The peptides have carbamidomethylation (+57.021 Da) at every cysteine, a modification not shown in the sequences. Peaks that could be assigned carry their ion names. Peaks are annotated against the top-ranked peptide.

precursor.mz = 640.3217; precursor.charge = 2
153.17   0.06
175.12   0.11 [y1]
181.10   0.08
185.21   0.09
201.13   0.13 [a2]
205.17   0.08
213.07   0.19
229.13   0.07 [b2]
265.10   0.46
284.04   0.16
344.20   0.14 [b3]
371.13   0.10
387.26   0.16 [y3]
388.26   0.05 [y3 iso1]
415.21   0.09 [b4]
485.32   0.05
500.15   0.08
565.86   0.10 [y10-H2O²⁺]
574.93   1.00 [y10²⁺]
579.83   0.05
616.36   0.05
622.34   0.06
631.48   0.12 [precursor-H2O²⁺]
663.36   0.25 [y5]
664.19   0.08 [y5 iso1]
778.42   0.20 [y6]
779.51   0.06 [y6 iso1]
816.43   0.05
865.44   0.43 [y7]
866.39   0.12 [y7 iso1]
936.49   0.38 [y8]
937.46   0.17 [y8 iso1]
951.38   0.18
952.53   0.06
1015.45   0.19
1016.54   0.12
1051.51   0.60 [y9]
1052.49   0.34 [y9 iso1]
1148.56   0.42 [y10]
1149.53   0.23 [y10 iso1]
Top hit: MPDASDYIVLR
Reliability: firm, 99%
Modified residues: none
Theoretical neutral mass: 1278.6278 Da
Matched intensity: 72%
Cleavages seen: 8 of 10
Observed mass: 1278.629 Da
Stretches of unproven order: Y7-I8, V9-L10

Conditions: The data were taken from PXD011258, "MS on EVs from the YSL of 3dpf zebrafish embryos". The material is from Danio rerio. Embryos dissociated with collagenase I; exosomes isolated from supernatant by ultracentrifugation; GFP-trap enrichment; nanoLC C18 100 min gradient on Orbitrap Fusion, HCD with ion trap MS2. The sample: material: extracellular vesicles. enzyme=trypsin. The spectra come from LTQ Orbitrap, and fragmentation was by HCD. Fragment tolerance: 0.5 m/z.